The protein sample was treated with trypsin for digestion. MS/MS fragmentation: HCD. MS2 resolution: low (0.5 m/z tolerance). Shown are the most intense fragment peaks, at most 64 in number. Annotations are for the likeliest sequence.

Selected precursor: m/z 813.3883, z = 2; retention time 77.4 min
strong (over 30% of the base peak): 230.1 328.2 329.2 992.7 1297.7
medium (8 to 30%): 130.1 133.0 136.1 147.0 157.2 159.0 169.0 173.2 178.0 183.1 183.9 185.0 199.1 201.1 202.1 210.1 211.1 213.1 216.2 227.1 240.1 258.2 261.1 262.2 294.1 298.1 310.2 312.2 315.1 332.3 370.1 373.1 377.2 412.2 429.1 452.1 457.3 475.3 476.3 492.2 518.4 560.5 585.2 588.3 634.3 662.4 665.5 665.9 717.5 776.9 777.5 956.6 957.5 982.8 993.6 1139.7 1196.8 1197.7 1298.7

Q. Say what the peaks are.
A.
  147.0 y1
  518.4 y4
  665.5 y5
  992.7 y8
  1139.7 y9
  1196.8 y10
  1297.7 y11
  230.1 b2
  329.2 b3
  634.3 b6
  130.1 y1-NH3
  258.2 y2-H2O
  777.5 y6-NH3
  213.1 b2-NH3
  312.2 b3-NH3
  412.2 b4-H2O
  202.1 a2
  993.6 y8 13C
  1197.7 y10 13C
  1298.7 y11 13C

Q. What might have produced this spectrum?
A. NDVTGFPTEFLEEK 99%

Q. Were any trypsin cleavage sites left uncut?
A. No.